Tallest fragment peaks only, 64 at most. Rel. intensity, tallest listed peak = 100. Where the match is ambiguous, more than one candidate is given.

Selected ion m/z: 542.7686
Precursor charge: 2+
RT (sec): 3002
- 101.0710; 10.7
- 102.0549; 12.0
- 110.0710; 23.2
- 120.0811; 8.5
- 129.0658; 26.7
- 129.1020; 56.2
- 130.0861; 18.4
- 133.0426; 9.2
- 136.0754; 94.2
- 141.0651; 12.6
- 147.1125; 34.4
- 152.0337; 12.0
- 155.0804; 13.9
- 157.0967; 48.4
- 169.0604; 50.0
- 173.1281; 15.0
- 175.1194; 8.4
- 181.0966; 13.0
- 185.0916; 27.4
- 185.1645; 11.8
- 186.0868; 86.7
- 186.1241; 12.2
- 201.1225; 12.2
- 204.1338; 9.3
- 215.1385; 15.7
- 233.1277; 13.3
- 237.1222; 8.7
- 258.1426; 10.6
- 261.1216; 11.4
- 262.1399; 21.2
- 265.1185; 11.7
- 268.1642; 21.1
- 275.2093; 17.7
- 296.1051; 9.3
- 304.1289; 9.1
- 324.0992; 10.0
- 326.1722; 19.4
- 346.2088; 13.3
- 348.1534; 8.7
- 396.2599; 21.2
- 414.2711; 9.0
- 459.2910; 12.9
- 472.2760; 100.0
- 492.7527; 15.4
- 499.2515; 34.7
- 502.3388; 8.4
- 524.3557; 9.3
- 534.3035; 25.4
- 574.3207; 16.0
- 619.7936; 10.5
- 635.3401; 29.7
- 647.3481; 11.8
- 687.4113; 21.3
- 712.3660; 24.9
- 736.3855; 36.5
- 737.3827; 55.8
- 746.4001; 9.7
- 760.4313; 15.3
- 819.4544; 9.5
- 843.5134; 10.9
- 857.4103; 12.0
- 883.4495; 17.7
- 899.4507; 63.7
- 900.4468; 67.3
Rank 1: SPYYDIAQK (99%)
PTMs: none; Elemental formula: C50H73N11O16; Calculated mass: 1083.5237 Da; Error: -0.9 ppm; Cleavages seen: 7 of 8; Neutral mass: 1083.523 Da; Stretches of unproven order: A7-Q8
Ions assigned: imm Q (101.0710) | y_1-H2O (129.1020) | y_1-NH3 (130.0861) | imm Y (136.0754) | y_1 (147.1125) | a_2 (157.0967) | b_2 (185.0916) | y_2-NH3 (258.1426) | y_3 (346.2088) | b_3 (348.1534) | y_4 (459.2910) | y_8++ (499.2515) | y_5 (574.3207) | y_6 (737.3827) | y_7 (900.4468)

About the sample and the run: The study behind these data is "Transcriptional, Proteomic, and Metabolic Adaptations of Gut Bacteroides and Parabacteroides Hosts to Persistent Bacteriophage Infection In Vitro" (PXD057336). The study asks how gut Bacteroides and Parabacteroides hosts adapt to persistent phage infection (crAss-like and other phages), allowing phage and host to coexist. Four phage-host pairs were serially co-cultured with phage, or without phage as controls, for 5 days in FAB medium, with 4 biological replicates each. Cell pellets and culture supernatants were collected at mid-log phase on day 5 for proteomics. Digest: trypsin. The mass spectrometer used was Orbitrap Exploris 480, with HCD as the fragmentation method.